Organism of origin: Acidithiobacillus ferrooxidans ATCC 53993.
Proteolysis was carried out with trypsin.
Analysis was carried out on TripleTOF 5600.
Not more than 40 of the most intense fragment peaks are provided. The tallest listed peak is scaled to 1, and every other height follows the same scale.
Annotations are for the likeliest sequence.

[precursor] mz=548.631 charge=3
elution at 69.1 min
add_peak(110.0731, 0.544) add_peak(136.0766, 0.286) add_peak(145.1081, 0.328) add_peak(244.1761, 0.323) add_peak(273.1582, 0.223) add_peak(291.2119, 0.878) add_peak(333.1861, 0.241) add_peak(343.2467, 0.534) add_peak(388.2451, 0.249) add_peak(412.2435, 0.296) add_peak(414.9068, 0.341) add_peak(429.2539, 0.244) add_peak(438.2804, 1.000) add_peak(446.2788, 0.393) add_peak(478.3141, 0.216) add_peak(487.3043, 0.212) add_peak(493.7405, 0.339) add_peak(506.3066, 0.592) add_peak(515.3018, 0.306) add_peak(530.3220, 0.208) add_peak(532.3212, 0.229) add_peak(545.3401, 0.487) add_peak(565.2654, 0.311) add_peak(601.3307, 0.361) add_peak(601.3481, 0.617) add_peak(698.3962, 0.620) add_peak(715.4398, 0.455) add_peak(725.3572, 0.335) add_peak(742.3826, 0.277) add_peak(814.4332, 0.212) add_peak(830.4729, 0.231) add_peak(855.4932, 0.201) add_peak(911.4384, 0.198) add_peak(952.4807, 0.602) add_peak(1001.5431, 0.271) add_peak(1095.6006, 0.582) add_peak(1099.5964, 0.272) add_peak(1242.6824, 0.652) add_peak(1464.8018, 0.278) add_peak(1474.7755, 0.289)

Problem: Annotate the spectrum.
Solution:
110.07 Imm-H
136.08 Imm-Y
145.11 whole tag
244.18 b1
333.19 y3
343.25 b2
429.25 y4-17
446.28 y4
478.31 a3
493.74 b8^2
506.31 b3
545.34 y5
715.44 y7
814.43 b6
830.47 y8
911.44 b7-18
1001.54 y10

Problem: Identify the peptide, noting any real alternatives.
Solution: [iTRAQ4plex]-VVYHGNDGLVITGR (secure)

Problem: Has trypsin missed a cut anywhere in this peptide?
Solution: Zero.

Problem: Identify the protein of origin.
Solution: Linear amide C-N hydrolase (DN052_10725, A0A2W1KGL0), residues 29 to 42.

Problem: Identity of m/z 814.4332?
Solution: The peak at m/z 814.4332 belongs to b6, i.e. the first 6 residues (VVYHGN), charge 1+.